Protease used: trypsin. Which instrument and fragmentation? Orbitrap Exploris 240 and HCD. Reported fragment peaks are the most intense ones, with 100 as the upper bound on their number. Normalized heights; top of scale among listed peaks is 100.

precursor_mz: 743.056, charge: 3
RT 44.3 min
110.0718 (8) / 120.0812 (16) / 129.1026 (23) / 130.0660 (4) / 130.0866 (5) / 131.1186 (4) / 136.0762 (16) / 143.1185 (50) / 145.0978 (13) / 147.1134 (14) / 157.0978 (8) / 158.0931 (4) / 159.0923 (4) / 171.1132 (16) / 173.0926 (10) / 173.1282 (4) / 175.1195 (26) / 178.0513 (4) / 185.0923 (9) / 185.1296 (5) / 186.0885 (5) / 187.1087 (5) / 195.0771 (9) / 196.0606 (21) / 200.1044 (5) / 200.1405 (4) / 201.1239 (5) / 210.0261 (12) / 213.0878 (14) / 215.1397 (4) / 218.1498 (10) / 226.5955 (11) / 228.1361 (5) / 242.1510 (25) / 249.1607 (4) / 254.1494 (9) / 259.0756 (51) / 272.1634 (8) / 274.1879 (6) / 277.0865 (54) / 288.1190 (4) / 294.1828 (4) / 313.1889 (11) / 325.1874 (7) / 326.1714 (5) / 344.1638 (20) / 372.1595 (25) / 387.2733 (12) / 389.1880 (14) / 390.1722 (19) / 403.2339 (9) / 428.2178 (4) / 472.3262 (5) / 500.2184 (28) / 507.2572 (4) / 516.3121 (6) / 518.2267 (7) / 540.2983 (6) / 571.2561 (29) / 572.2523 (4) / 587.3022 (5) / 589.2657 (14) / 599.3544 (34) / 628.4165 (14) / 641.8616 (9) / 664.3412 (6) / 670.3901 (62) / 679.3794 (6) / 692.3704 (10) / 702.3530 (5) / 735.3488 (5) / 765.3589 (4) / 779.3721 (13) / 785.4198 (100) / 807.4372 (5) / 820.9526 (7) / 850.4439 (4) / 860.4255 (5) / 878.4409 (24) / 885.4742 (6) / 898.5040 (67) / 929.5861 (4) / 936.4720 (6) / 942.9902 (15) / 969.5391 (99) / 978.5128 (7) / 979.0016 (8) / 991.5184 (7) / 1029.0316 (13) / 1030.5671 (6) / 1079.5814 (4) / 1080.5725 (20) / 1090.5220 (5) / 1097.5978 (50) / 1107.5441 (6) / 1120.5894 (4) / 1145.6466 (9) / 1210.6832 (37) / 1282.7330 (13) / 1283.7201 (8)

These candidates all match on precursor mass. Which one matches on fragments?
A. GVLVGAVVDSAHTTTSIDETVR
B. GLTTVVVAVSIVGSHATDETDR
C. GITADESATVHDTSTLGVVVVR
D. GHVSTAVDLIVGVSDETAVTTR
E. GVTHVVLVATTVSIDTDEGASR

(C)
Match counts for b and y ions: 3 for A, 7 for B, 14 for C, 1 for D and 2 for E.

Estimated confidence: confident
Identified fragments: imm H at 110.0718, a2 at 143.1185, y1-NH3 at 158.0931, b2 at 171.1132, y1 at 175.1195, b3-H2O at 254.1494, b3 at 272.1634, y2 at 274.1879, b4-H2O at 325.1874, y4 at 472.3262, y6 at 628.4165, y12^2 at 641.8616, y16^2 at 820.9526, y17^2 at 885.4742, y9 at 929.5861, y18^2 at 942.9902, y19^2 at 978.5128, y20^2 at 1029.0316, y11 at 1145.6466
Probably co-isolated: EM[Oxidation]IQAIDAPDIVR [z=2] - b2 at 277.0865, y3 at 387.2733, b3 at 390.1722, b4 at 518.2267, b5 at 589.2657, y5 at 599.3544, y6 at 670.3901, b6 at 702.3530, y7 at 785.4198, y8 at 898.5040, y9 at 969.5391, y10 at 1097.5978, y11 at 1210.6832